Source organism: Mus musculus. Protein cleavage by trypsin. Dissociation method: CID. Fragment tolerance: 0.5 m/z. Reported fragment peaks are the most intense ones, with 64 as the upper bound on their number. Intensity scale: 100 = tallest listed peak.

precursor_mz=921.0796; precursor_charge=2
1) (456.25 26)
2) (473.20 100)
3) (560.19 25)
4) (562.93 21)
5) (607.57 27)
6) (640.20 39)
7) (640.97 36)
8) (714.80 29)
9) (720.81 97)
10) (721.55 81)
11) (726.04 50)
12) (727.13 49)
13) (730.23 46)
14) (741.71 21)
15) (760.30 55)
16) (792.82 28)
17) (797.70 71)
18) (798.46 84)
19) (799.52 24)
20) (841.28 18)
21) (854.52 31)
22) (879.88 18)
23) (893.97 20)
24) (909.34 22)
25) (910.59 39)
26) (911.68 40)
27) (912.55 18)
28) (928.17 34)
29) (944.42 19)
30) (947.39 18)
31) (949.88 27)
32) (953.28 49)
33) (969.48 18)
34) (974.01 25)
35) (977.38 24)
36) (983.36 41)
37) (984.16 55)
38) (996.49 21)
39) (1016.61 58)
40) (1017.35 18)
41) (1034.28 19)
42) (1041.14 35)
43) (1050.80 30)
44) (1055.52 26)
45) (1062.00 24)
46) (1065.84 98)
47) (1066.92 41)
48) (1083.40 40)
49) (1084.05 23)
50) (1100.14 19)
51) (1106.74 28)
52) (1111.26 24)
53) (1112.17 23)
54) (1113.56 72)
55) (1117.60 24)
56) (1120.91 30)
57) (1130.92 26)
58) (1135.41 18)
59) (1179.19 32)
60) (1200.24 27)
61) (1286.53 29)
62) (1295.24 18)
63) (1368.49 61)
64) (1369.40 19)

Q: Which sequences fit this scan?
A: {"(tmt)-LLVSVLEQGLSPK(tmt)": 0.98}

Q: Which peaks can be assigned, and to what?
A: 473.20 [y2] | 1368.49 [b11] | 730.23 [y5] | 983.36 [b7] | 911.68 [precursor-H2O 2+] | 854.52 [b6] | 1286.53 [y10] | 456.25 [b2] | 560.19 [y3] | 1369.40 [b11 13C] | 841.28 [y6-NH3]